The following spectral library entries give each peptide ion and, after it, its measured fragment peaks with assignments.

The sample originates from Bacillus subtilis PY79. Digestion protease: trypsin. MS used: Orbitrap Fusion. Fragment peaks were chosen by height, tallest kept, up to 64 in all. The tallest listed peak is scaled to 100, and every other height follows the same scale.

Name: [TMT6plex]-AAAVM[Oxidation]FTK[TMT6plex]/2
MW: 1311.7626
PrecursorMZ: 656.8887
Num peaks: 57
100.112 2
110.071 1
159.133 1
176.160 4
188.160 3
230.171 32 cleaved tag
248.181 5
259.270 100
260.205 1
273.213 9 a1
288.237 1
301.208 12 b1
301.245 2
313.188 1
315.260 2
319.198 1
344.250 4 a2
372.245 12 b2
376.277 14 y1
415.288 3 a3
431.283 4
443.283 23 b3
460.299 2 y2-NH3
477.325 7 y2
485.294 2
514.357 17 a4
542.352 16 b4
549.304 1
550.302 2
599.374 1
602.878 1
622.378 2
624.393 8 y3
626.393 1
649.378 5
689.390 2 b5
707.431 17 y4-CH4SO
718.447 6
744.461 1
763.459 2
772.458 5 b6-CH4SO
806.500 9 y5-CH4SO
824.486 1
873.504 3 b7-CH4SO
877.537 7 y6-CH4SO
891.517 2
948.574 8 y7-CH4SO
1019.610 5
1073.630 3
1090.642 40
1140.616 2
1154.598 4
1154.700 3
1156.645 1
1248.775 100
1312.724 5
1312.830 8
Est. probability: 99%

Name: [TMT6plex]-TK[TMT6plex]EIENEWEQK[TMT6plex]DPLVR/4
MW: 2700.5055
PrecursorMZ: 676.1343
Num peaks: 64
110.072 4
120.081 3
136.076 3
175.120 17 y1
176.160 5
188.160 3
230.171 25 cleaved tag
248.182 14
259.269 100
315.261 4
317.177 3
356.749 4
376.277 8
467.300 4 y4-NH3
473.293 3
484.326 53 y4
529.357 4
601.353 3 int QK[TMT6plex]D
632.312 4
644.402 11
685.366 26
730.397 4 int EQK[TMT6plex]D
738.469 3
789.526 3 a3
814.418 3
817.522 11 b3
823.473 2
832.430 4
849.141 3
916.476 4
930.606 4 b4
1031.655 3 a5
1059.650 7 b5
1099.654 3
1129.664 3
1173.689 9 b6
1193.649 3
1274.741 7 a7
1302.733 19 b7
1399.796 3 y9
1460.821 3 a8
1488.807 5 b8
1617.863 6 b9
1828.038 5
1860.066 4
1943.165 3
1985.165 11
2017.193 13
2043.054 7
2060.073 31
2200.182 8 b12-H2O
2218.186 41 b12
2228.284 3
2355.263 2
2369.253 5
2387.280 11
2469.391 3
2512.396 11
2526.391 8
2543.400 35
2626.517 7
2669.526 13
2684.509 5
2701.544 71
Est. probability: 99%

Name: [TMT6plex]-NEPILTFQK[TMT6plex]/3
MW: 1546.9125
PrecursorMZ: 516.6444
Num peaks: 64
110.072 5
120.081 21 imm F
176.160 7
188.160 4
217.134 4
221.129 6
227.103 4
230.171 42 cleaved tag
248.181 53
259.267 100
295.833 4
314.151 8
317.203 10
339.235 6
344.214 9 b1
367.230 10
376.277 34 y1
403.252 9
431.247 16
443.247 15
445.262 9 a2
473.257 38 b2
486.325 4 y2-H2O
487.309 13 y2-NH3
489.362 7
493.770 5
504.336 23 y2
507.768 10
558.292 10
570.310 24 b3
572.289 6
572.327 4
576.394 8
621.819 5
631.363 5
651.405 14 y3
655.400 18 a4
681.356 4
683.395 36 b4
752.453 10 y4
760.406 15
768.483 3 a5
796.479 8 b5
857.400 4
879.516 7 b6-H2O
886.490 55
958.450 3
959.452 6
987.446 7
987.544 22
1015.535 43
1083.498 4
1099.573 3
1116.577 48
1126.564 13
1144.571 64
1177.611 3
1195.621 4
1223.615 5
1241.627 33
1300.590 5
1360.701 8
1388.697 3
1457.717 12
Est. probability: 99%

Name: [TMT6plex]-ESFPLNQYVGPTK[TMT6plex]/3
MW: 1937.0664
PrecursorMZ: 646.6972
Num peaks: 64
101.071 3 imm Q
110.072 7
120.081 4 imm F
132.077 4
136.076 20 imm Y
169.134 4
176.160 3
183.150 4 int PL-CO
197.129 2
211.145 3 int PL
226.083 5
230.171 24 cleaved tag
235.145 3
243.109 7 int NQ
248.181 11
259.266 69
325.188 9 int PLN
359.214 7 b1
376.277 25 y1
400.277 3
418.251 2 a2
433.298 3
436.220 4
446.246 19 b2
453.247 4 int PLNQ
459.314 3 y2-H2O
477.325 17 y2
487.309 3
490.320 11
545.315 7
563.341 5
565.320 20 a3
574.378 39 y3
575.304 8 b3-H2O
592.312 2
593.315 100 b3
593.837 3
603.404 3
606.827 3
613.389 3 y4-H2O
614.839 5
614.910 2
615.341 17
631.400 74 y4
632.310 3
681.346 3
690.369 21 b4
730.468 26 y5
775.457 12 a5
803.452 51 b5
807.494 4
818.394 3
835.422 4
889.500 5 a6
893.531 5 y6
917.496 32 b6
934.522 6
1017.559 5 a7
1028.534 9 b7-NH3
1045.554 36 b7
1054.521 3
1071.547 8
1191.598 3 b8-NH3
1208.619 6 b8
Est. probability: 99%

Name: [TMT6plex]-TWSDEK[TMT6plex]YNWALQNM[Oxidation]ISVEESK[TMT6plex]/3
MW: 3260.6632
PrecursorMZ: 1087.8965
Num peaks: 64
159.092 2 imm W
176.160 5
178.237 2
188.160 4
230.171 32 cleaved tag
248.181 8
259.267 100
262.086 2 int NM[Oxidation]
303.224 3 a1
331.219 7 b1
376.277 9 y1
463.309 14 y2
517.298 2 b2
574.340 2 y3-H2O
587.327 2
592.352 10 y3
603.334 5 b6 2+
703.385 2 y4-H2O
719.358 16 b4
721.395 14 y4
820.462 6 y5
834.431 2
848.406 3 b5
875.463 2
889.483 2 y6-H2O
907.495 21 y6
1020.577 8 y7
1048.536 2
1103.616 5 y8-CH4SO
1115.618 2
1177.670 4 a6
1182.600 2
1205.659 2 b6
1217.659 6 y9-CH4SO
1324.639 2
1340.728 6 a7
1345.720 2 y10-CH4SO
1368.725 7 b7
1454.772 6
1482.752 36
1559.849 2
1622.825 3
1640.833 34
1650.831 2 b9-H2O
1668.847 25 b9
1711.888 8 a10
1722.869 4 b10-NH3
1738.880 3
1739.883 31 b10
1824.971 2
1851.963 18
1869.988 4
1953.027 3 a12
1981.025 10 b12
2050.057 2
2067.067 2
2078.047 4 b13-NH3
2094.057 14
2160.077 3
2177.100 3
3022.520 2
3039.564 3
3179.652 3
3198.692 2
Est. probability: 99%